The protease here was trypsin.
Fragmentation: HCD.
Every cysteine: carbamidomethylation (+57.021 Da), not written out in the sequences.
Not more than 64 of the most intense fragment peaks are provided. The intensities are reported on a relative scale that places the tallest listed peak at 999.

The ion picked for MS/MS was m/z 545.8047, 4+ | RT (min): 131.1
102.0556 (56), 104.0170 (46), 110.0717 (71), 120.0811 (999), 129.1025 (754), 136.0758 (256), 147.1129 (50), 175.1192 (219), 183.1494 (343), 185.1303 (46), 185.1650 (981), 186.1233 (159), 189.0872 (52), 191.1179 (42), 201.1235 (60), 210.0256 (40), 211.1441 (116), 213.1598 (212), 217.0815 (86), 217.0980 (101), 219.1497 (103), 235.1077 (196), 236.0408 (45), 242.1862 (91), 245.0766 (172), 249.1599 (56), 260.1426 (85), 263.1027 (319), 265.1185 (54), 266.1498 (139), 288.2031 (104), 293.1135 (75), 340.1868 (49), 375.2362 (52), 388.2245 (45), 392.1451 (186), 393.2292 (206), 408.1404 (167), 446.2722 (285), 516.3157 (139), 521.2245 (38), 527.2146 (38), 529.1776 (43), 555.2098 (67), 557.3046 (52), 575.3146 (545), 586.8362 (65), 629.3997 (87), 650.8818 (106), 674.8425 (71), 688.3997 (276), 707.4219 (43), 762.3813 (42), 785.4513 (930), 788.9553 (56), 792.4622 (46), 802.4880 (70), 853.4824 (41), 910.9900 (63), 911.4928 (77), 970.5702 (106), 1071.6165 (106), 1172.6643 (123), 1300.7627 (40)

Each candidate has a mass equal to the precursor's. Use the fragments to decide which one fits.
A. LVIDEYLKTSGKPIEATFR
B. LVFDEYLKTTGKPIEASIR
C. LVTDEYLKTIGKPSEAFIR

LVFDEYLKTTGKPIEASIR, option B.

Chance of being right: 99%
Annotated peaks:
* 175.1192 = y1
* 288.2031 = y2
* 375.2362 = y3
* 446.2722 = y4
* 575.3146 = y5
* 688.3997 = y6
* 785.4513 = y7
* 393.2292 = y7^2
* 970.5702 = y9
* 1071.6165 = y10
* 1172.6643 = y11
* 586.8362 = y11^2
* 1300.7627 = y12
* 650.8818 = y12^2
* 707.4219 = y13^2
* 788.9553 = y14^2
* 853.4824 = y15^2
* 910.9900 = y16^2
* 213.1598 = b2
* 557.3046 = y5-H2O
* 185.1650 = a2
* 183.1494 = internal-PI-CO
* 186.1233 = internal-GK
* 201.1235 = internal-SI
* 211.1441 = internal-PI
* 217.0815 = internal-DE-CO
* 235.1077 = internal-FD-CO
* 242.1862 = internal-LK
* 245.0766 = internal-DE
* 263.1027 = internal-FD
* 265.1185 = internal-EY-CO
* 293.1135 = internal-EY
* 340.1868 = internal-PIE
* 392.1451 = internal-FDE
* 408.1404 = internal-DEY
* 521.2245 = internal-DEYL
* 555.2098 = internal-FDEY
* 102.0556 = immonium E
* 120.0811 = immonium F
* 136.0758 = immonium Y
* 911.4928 = y16^2 M+1